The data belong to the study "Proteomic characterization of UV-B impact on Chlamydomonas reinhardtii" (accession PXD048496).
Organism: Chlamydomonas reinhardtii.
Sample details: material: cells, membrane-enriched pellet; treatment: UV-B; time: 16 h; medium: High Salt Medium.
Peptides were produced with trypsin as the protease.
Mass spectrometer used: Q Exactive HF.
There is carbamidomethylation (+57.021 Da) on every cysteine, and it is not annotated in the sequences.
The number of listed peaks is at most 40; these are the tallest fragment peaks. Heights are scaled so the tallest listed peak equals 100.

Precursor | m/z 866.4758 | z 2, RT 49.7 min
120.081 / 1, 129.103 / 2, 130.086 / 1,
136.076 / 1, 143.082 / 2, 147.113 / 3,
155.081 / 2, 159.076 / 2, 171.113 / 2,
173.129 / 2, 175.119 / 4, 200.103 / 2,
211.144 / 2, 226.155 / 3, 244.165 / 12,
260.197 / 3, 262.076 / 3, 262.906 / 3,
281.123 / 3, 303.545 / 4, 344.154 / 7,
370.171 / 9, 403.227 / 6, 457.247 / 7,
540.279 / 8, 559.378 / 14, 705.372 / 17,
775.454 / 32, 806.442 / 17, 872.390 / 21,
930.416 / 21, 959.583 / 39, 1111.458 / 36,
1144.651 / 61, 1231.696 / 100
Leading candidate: AAGTSLSGQAITDSVLIK - 0.99
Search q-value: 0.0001
Measured neutral mass: 1730.937 Da
Ion assignments:
| m/z | ion |
|---|---|
| 129.103 | y1-H2O |
| 130.086 | y1-NH3 |
| 143.082 | b2 |
| 147.113 | y1 |
| 159.076 | internal GT |
| 200.103 | b3 |
| 260.197 | y2 |
| 344.154 | internal SGQA |
| 370.171 | b5-H2O |
| 559.378 | y5 |
| 775.454 | y7 |
| 959.583 | y9 |
| 1144.651 | y11 |
| 1231.696 | y12 |